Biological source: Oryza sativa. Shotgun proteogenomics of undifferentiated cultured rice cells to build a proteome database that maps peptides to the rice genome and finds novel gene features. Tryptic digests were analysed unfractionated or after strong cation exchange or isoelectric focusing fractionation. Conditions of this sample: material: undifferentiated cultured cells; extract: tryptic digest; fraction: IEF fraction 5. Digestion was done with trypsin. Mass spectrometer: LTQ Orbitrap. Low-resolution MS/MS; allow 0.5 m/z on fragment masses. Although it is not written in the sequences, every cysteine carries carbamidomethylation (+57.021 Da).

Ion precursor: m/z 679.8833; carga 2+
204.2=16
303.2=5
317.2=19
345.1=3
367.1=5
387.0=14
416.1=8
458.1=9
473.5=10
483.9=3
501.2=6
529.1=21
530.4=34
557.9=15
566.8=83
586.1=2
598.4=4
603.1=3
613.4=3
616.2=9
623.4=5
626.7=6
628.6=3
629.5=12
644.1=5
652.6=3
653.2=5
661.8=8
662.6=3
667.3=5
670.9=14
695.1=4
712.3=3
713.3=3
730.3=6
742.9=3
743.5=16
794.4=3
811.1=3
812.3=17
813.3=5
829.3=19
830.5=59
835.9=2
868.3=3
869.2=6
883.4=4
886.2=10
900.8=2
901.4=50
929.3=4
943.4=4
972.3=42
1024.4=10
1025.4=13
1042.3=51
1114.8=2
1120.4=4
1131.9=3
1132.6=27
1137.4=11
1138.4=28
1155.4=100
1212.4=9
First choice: LLCAASNVGGVIGK, probability 99%
Modified residues: only the fixed ones | Chemical formula: C58H103N17O18S | Explained intensity: 87% | Backbone bonds with an ion: 13 of 13 | From protein: Nucleic acid binding protein (Os03g0376800, Q0DRK2) | Residues: 284-297 | Neutral mass: 1357.752 Da | Order not fixed by the main ion series: none
Marked peaks:
204.2=16 y2
303.2=5 unassigned
317.2=19 y3
345.1=3 unassigned
367.1=5 unassigned
387.0=14 b3
416.1=8 y4
458.1=9 b4
473.5=10 unassigned
483.9=3 unassigned
501.2=6 a5
529.1=21 b5
530.4=34 y6
557.9=15 y12-H2O(2+)
566.8=83 y12(2+)
586.1=2 unassigned
598.4=4 unassigned
603.1=3 unassigned
613.4=3 unassigned
616.2=9 b6
623.4=5 y13(2+)
626.7=6 unassigned
628.6=3 unassigned
629.5=12 y7
644.1=5 unassigned
652.6=3 unassigned
653.2=5 unassigned
661.8=8 unassigned
662.6=3 unassigned
667.3=5 unassigned
670.9=14 parent-H2O(2+)
695.1=4 unassigned
712.3=3 b7-H2O
713.3=3 b7-NH3
730.3=6 b7
742.9=3 unassigned
743.5=16 y8
794.4=3 unassigned
811.1=3 unassigned
812.3=17 b8-NH3 or y9-H2O
813.3=5 unassigned
829.3=19 b8
830.5=59 y9
835.9=2 unassigned
868.3=3 b9-H2O
869.2=6 unassigned
883.4=4 y10-H2O
886.2=10 b9
900.8=2 unassigned
901.4=50 y10
929.3=4 unassigned
943.4=4 b10
972.3=42 y11
1024.4=10 b11-H2O
1025.4=13 b11-NH3
1042.3=51 b11
1114.8=2 unassigned
1120.4=4 unassigned
1131.9=3 unassigned
1132.6=27 y12
1137.4=11 b12-H2O
1138.4=28 b12-NH3
1155.4=100 b12
1212.4=9 b13